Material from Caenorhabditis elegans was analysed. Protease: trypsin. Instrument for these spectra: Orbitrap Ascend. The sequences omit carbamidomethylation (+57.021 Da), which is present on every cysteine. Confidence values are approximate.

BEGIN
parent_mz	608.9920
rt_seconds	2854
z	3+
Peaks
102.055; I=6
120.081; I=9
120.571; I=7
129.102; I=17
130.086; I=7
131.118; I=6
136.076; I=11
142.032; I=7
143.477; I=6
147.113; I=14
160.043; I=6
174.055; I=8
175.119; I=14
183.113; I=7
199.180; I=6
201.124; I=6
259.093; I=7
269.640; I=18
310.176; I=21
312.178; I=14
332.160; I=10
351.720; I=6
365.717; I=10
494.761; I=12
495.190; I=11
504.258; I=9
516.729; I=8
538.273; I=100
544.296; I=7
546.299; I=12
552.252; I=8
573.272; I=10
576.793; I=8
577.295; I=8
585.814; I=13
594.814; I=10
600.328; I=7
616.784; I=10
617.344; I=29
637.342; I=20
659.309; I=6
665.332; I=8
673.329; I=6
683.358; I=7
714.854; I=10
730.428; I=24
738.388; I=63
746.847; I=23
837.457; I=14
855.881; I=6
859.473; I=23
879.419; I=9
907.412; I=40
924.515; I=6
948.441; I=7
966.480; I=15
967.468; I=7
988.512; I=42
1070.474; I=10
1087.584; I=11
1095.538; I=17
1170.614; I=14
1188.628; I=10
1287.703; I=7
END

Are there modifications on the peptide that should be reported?
Yes (oxidation on M4).

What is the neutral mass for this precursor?
A neutral mass of 1823.954 Da follows from (m/z − 1.00728) × 3.

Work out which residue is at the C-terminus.
R, arginine.

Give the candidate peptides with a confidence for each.
* RLSM(+15.99)IIEEVTVPEHR (0.99)

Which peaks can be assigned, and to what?
m/z 175.119: y1
m/z 312.178: y2
m/z 538.273: y4
m/z 269.640: y4++
m/z 637.342: y5
m/z 738.388: y6
m/z 837.457: y7
m/z 1095.538: y9
m/z 504.258: b4
m/z 617.344: b5
m/z 730.428: b6
m/z 365.717: b6++
m/z 859.473: b7
m/z 988.512: b8
m/z 494.761: b8++
m/z 1087.584: b9
m/z 544.296: b9++
m/z 1188.628: b10
m/z 594.814: b10++
m/z 1287.703: b11
m/z 924.515: b8-CH4SO
m/z 1170.614: b10-H2O
m/z 585.814: b10-H2O++
m/z 183.113: int(LS-H2O)
m/z 201.124: int(LS)
m/z 259.093: int(EE)
m/z 102.055: immonium E

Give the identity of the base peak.
The peak at m/z 538.273 belongs to y4, i.e. the last 4 residues (PEHR), charge 1+.